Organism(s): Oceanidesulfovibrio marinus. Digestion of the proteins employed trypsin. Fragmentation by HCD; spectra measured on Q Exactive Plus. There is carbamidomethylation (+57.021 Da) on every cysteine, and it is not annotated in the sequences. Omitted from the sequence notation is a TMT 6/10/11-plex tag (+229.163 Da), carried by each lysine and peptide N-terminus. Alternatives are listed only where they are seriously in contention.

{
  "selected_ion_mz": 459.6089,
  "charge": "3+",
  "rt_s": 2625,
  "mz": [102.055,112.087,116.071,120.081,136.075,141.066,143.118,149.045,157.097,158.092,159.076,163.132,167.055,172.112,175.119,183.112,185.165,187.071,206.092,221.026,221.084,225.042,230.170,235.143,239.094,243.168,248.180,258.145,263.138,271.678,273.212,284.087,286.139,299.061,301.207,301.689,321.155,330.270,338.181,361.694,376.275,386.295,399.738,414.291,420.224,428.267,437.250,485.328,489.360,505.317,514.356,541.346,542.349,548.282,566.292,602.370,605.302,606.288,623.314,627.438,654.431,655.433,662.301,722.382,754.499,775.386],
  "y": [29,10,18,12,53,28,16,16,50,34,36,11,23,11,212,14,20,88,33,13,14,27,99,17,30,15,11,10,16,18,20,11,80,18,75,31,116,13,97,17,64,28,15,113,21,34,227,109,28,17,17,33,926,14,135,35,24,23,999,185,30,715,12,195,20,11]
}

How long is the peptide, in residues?
Its length is 11 residues.

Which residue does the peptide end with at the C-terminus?
Arginine (R)

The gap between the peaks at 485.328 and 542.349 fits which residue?
The gap comes to 57.021. The residue that fits is glycine (G), residue mass 57.021.

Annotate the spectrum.
623.314 → y5
542.349 → b4
655.433 → b5
437.250 → y3
175.119 → y1
722.382 → y6
627.438 → a5
566.292 → y4
321.155 → y2-NH3
414.291 → b2
485.328 → b3
230.170 → tag ion
338.181 → y2
187.071 → int(GE)
286.139 → int(VGE)
301.207 → b1
136.075 → Imm-Y
157.097 → int(VG)
159.076 → int(GE-CO)
158.092 → y1-NH3
102.055 → Imm-E
386.295 → a2
605.302 → y5-H2O
606.288 → y5-NH3
420.224 → y3-NH3
754.499 → b6
273.212 → a1
361.694 → y6(2+)
514.356 → a4
235.143 → int(VY-CO)
263.138 → int(VY)
548.282 → y4-H2O
112.087 → Imm-R-NH3

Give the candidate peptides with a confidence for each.
AIAGLVGEVYR
Confidence: secure

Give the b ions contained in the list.
b1, b2, b3, b4, b5 and b6.

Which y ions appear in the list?
y1, y2, y3, y4, y5 and y6.

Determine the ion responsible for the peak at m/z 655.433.
mz=655.433; ion=b5; description=the first 5 residues (AIAGL), charge 1+